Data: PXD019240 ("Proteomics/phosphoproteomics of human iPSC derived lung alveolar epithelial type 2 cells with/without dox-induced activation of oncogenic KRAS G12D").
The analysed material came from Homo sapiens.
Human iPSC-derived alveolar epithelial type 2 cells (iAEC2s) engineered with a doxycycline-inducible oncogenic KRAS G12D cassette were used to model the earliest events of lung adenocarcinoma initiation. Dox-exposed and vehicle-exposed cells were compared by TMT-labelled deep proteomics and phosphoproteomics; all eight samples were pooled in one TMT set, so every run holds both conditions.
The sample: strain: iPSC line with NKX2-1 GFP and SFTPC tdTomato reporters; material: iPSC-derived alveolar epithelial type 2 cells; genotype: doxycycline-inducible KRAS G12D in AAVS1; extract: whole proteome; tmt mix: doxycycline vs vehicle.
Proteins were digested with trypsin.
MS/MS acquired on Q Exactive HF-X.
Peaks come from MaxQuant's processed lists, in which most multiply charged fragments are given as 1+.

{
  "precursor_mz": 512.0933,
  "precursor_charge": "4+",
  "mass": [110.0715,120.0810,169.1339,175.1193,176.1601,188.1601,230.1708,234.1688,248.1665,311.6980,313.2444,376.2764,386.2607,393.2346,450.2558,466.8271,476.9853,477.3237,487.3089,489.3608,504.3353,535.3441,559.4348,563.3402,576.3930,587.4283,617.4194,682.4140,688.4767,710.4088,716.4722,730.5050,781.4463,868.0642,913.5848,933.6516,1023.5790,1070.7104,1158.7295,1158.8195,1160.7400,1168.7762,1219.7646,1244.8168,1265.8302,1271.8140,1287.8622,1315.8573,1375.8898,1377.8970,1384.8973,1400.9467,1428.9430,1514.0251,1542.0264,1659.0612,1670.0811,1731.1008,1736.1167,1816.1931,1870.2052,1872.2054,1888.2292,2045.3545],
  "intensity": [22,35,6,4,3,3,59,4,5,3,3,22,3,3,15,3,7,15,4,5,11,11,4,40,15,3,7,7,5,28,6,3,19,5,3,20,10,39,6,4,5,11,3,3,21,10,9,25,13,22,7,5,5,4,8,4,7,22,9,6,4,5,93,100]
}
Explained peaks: 376.2764 -> y1 +K[TMT6plex], 504.3353 -> y2 +Q, 617.4194 -> y3 +I, 730.5050 -> y4 +L, 587.4283 -> b1 +[TMT6plex]-K[TMT6plex], 716.4722 -> b2 +E, 1315.8573 -> b5 +LK[TMT6plex]E, 1428.9430 -> b6 +L, 476.9853 -> b6^3, 1542.0264 -> b7 +I, 1670.0811 -> b8 +Q, 487.3089 -> y2-17, 559.4348 -> a1, 688.4767 -> a2, 1287.8622 -> a5, 1400.9467 -> a6, 1514.0251 -> a7, 2045.3545 -> precursor, 230.1708 -> whole tag
Putative IDs: {"[TMT6plex]-K[TMT6plex]ELK[TMT6plex]ELIQK[TMT6plex]": "90%"}
Modified residues: a TMT 6/10/11-plex tag on the N-terminus, a TMT 6/10/11-plex tag on K1, a TMT 6/10/11-plex tag on K4 and a TMT 6/10/11-plex tag on K9 | Formula: C83[13C]16H173N17[15N]4O23 | Precursor error: +0.5 ppm | Explained intensity: 34% | Bonds covered: 6 of 8 | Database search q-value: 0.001 | From protein: Protein S100-A6 (S100A6, P06703) | Precursor neutral mass: 2044.344 Da